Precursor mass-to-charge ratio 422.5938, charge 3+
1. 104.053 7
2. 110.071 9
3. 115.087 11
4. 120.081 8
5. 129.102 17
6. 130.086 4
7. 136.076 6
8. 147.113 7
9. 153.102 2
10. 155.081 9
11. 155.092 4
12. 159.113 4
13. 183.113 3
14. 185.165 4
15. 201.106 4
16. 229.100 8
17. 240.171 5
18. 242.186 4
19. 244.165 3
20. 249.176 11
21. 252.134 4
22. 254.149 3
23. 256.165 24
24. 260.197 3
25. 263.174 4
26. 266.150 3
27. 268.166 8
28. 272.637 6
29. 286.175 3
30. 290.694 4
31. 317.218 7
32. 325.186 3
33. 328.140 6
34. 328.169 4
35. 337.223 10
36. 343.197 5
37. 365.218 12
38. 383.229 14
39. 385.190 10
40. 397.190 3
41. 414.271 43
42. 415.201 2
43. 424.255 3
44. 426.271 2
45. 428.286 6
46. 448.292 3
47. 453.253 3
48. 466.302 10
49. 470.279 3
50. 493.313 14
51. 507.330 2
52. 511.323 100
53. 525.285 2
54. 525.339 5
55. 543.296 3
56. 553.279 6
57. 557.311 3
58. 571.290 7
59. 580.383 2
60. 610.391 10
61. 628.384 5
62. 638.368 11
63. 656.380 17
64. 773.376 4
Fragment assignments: [(147.113, "y1 +K"), (260.197, "y2 +I"), (317.218, "y3 +G"), (159.113, "y3^2"), (414.271, "y4 +P"), (511.323, "y5 +P"), (256.165, "y5^2"), (610.391, "y6 +V"), (242.186, "b2 +LK"), (428.286, "b4 +SV"), (525.339, "b5 +P"), (263.174, "b5^2"), (656.380, "b6 +M"), (129.102, "y1-H2O"), (130.086, "y1-NH3"), (507.330, "b5-H2O"), (638.368, "b6-H2O"), (628.384, "a6"), (155.081, "int PG"), (201.106, "int PM-CO"), (229.100, "int PM"), (252.134, "int PPG"), (268.166, "int PGI"), (328.169, "int VPM"), (365.218, "int PPGI"), (415.201, "int SVPM"), (104.053, "imm M")]
Proposed peptide: LKSVPMVPPGIK
Confidence: 99%
Mods: none | Monoisotopic mass: 1264.7577 Da | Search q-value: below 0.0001 | Organism: Homo sapiens | Residues the ladder does not order: L1-K2, S3-V4

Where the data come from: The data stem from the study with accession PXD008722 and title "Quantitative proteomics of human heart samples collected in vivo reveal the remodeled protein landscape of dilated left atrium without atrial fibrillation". The sample originates from Homo sapiens. Experimental condition: material: right atrium biopsy; clinical group: mitral valve regurgitation; fraction: 5. For digestion, trypsin was used. The fragmentation method was HCD, and the measurements were made on Q Exactive.